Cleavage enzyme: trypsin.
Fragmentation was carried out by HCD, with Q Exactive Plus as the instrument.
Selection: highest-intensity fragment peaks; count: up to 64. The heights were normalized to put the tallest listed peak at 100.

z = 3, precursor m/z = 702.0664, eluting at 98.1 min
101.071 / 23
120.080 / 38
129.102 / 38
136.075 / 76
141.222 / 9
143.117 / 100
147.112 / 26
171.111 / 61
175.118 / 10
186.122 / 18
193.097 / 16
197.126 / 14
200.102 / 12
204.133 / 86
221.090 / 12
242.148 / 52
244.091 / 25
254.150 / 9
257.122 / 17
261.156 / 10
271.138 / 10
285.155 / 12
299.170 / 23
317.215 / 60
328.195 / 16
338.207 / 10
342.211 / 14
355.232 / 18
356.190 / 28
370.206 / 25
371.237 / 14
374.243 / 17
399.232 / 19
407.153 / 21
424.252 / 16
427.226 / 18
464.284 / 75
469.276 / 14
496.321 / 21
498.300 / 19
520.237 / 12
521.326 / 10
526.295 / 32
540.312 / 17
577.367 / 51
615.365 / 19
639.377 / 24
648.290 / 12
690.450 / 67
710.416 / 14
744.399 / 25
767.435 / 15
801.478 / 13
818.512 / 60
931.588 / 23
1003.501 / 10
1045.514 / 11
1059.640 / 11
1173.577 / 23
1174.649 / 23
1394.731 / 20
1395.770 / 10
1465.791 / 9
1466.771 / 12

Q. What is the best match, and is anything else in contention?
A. AVAGAGVLAGYDQLQILFLGK
Estimated confidence: very strong
Also possible: none

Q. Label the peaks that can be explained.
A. 101.071 = immonium Q, 120.080 = immonium F, 129.102 = y1-H2O, 136.075 = immonium Y, 143.117 = a2, 147.112 = y1, 171.111 = b2, 186.122 = y2-H2O, 193.097 = GY-CO internal, 200.102 = AGA internal, 204.133 = y2, 221.090 = GY internal, 242.148 = b3, 244.091 = DQ internal, 257.122 = AGAG internal, 261.156 = LF internal, 285.155 = GAGV internal, 299.170 = b4, 317.215 = y3, 342.211 = a5, 355.232 = LQI internal, 370.206 = b5, 374.243 = ILF internal, 399.232 = a6, 407.153 = YDQ internal, 427.226 = b6, 464.284 = y4, 498.300 = a7, 520.237 = YDQL internal, 526.295 = b7, 577.367 = y5, 639.377 = b8, 690.450 = y6, 710.416 = b9, 767.435 = b10, 801.478 = y7-NH3, 818.512 = y7, 931.588 = y8, 1045.514 = b12, 1059.640 = y9, 1173.577 = b13, 1465.791 = y13

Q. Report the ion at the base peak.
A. It is a2 at m/z 143.117: the first 2 residues (AV), charge 1+, minus CO.

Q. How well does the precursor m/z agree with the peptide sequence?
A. Calculated m/z: 702.0649; error: +2.2 ppm.